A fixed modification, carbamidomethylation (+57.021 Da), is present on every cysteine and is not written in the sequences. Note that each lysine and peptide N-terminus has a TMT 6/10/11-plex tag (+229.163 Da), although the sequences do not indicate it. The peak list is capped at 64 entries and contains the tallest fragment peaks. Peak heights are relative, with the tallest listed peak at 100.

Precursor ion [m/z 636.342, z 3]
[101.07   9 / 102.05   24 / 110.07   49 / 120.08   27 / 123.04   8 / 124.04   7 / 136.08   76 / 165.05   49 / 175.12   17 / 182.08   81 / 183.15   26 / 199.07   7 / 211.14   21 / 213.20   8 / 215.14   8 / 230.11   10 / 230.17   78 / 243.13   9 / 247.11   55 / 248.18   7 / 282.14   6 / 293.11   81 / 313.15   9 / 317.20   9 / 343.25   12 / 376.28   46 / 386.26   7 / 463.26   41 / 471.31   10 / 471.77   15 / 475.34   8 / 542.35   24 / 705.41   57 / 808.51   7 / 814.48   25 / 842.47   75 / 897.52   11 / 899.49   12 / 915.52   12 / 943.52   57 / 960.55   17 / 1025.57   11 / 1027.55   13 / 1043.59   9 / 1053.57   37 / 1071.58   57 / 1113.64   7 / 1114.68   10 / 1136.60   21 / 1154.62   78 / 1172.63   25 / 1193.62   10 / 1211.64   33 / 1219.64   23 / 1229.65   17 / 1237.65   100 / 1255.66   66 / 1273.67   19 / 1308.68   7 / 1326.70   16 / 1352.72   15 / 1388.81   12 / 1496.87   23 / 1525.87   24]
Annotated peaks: 182.08 -> y1; 343.25 -> b1; 471.31 -> b2; 542.35 -> b3; 705.41 -> b4; 842.47 -> b5; 943.52 -> b6; 1071.58 -> b7; 1172.63 -> b8; 1273.67 -> b9; 293.11 -> y2-H2O; 463.26 -> b6-H2O 2+; 1053.57 -> b7-H2O; 1154.62 -> b8-H2O; 1255.66 -> b9-H2O; 1352.72 -> b10-H2O; 814.48 -> a5; 915.52 -> a6; 1043.59 -> a7; 183.15 -> internal PL-CO; 211.14 -> internal PL; 215.14 -> internal IE-CO; 230.11 -> internal TQ; 243.13 -> internal IE; 101.07 -> imm. Q; 102.05 -> imm. E; 110.07 -> imm. H; 136.08 -> imm. Y; 230.17 -> cleaved tag
Best candidate: LQAYHTQTTPLIEY
Match probability: 99%
Other candidates: nothing close
Intensity explained: 62%
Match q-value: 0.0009
Organism: Homo sapiens
Neutral mass: 1906.004 Da
Stretches of unproven order: P10-E13

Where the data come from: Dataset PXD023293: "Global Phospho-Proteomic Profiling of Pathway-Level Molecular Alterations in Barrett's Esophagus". organism=Homo sapiens. Sample conditions: material: esophageal biopsy; multiplexed: Barrett's esophagus, paired adjacent normal and non-Barrett's control biopsies. Digestion was done with trypsin. Mass spectrometer: Q Exactive HF-X. Fragment peaks have been charge-reduced to 1+ wherever their charge could be determined.